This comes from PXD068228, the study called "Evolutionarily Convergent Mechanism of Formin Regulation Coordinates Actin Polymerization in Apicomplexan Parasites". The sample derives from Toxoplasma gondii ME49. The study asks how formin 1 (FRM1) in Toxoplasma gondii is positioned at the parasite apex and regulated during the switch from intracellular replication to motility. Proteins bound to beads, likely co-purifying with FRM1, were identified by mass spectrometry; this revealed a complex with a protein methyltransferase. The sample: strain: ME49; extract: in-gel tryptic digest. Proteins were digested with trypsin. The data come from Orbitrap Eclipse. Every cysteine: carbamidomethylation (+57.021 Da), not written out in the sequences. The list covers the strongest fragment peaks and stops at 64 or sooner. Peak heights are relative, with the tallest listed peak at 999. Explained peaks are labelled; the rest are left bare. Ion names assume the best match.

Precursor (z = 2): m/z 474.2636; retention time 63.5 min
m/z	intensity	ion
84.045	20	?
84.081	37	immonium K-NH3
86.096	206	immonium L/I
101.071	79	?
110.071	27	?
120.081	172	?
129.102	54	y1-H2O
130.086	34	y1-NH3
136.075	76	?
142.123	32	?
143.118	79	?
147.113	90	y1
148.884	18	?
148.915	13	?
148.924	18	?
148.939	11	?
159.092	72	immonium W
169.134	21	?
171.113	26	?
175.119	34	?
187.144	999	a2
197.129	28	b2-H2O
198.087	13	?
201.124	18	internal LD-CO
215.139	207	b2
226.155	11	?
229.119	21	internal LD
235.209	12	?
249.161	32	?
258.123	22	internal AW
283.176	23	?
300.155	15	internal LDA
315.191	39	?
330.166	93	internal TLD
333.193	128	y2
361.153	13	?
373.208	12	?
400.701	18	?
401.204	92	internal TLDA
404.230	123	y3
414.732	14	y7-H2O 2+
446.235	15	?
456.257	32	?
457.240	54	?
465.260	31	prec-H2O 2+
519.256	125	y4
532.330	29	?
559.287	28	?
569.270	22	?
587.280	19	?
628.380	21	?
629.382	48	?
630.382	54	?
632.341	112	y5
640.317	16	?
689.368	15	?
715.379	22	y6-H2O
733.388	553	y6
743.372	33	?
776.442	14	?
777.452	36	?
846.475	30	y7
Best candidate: TLTLDAWK, very strong
Mods: none; Molecular formula: C44H70N10O13; Theoretical neutral mass: 946.5124 Da; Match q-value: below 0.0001; Organism: Toxoplasma gondii; Residues the ladder does not order: none